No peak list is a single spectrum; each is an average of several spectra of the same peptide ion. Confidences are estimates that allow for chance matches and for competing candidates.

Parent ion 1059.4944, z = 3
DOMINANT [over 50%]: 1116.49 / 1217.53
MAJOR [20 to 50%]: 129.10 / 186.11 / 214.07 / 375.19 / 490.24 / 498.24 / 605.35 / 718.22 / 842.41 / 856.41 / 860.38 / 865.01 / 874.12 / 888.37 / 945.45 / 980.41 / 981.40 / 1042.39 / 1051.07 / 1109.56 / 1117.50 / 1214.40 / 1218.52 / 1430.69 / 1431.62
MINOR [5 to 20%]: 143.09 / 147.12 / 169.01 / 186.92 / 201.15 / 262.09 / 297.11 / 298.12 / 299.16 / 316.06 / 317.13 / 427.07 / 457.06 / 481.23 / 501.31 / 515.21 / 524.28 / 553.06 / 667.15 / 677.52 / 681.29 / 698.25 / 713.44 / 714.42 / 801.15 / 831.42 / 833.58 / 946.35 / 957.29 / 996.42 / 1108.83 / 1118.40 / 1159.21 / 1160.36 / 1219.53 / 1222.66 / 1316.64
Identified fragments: 1217.53: y12, 1116.49: y11, 1218.52: y12 13C, 1430.69: y14, 945.45: y9, 1117.50: y11 13C, 718.22: y6, 375.19: y3, 490.24: y4, 1431.62: y14 13C, 605.35: y5, 980.41: b21^2, 888.37: y8, 1051.07: y21^2, 865.01: b19-18^2, 860.38: b10, 874.12: b19^2, 842.41: b10-18, 457.06: b5, 1159.21: y23^2, 1316.64: y13, 946.35: y9 13C, 262.09: y2, 143.09: b2, 831.42: y7
Best match: AAEGQTSSGASEGNTNANVNVTGNGGLLDDISR [99%]
Molecular formula: C125H206N42O55
Calculated mass: 3175.4614 Da
Bonds covered: 16 of 32
Residues whose order the peaks leave open: E3-Q5, T6-A10, S11-E12, G13-V19, G23-N24, S32-R33

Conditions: Source organism: Zea mays. Note that fragmentation was by HCD. The fragment scans are low resolution (about ±0.5 m/z).